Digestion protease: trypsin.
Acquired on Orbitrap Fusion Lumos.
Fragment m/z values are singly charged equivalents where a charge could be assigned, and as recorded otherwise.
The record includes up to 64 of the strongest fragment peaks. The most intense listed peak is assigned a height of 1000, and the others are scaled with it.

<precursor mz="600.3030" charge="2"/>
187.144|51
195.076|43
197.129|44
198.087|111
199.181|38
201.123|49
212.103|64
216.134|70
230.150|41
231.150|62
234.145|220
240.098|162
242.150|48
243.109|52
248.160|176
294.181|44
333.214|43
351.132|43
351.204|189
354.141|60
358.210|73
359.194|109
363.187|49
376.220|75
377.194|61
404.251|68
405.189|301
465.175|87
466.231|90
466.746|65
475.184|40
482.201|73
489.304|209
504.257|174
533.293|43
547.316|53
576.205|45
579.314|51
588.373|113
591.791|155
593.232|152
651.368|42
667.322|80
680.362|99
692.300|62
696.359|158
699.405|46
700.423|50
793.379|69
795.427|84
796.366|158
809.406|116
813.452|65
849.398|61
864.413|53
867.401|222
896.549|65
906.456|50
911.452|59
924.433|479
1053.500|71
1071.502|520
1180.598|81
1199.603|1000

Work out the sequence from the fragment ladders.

A precursor at m/z 600.3030 with charge 2+ means a neutral mass of 1198.591 Da.

The y ladder begins at 19.018 (water plus a proton) and is read from the C-terminus:
y2 294.181: +275.163 = maybe F + K; order not shown
y3 351.204: +57.023 = G
y4 466.231: +115.027 = D
y5 579.314: +113.083 = L/I
y6 680.362: +101.048 = T
y7 809.406: +129.044 = E
y8 924.433: +115.027 = D
y9 1071.502: +147.069 = F
Last y ion to MH+: 128.10 = K

b series read N-terminus first; origin at a proton (1.007):
b? 849.398: +848.391 = unidentified residues
b? 1053.500: +204.102 = maybe F + G; order not shown
From the final b ion to the full peptide (MH+, water subtracted): 128.09 = K

Joining the ladders at b 1053.500 and y 294.181: 147.07 = F

The peptide matched here is KFDETIDGFK; its mass is calculated as 1198.587 Da. Caveat: nothing in these steps tells L from I.

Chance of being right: 0.99
Annotation:
294.181	y2
351.204	y3
466.231	y4
579.314	y5
591.791	parent-NH3++
680.362	y6
809.406	y7
849.398	b7
924.433	y8
1053.500	b9
1071.502	y9
1199.603	parent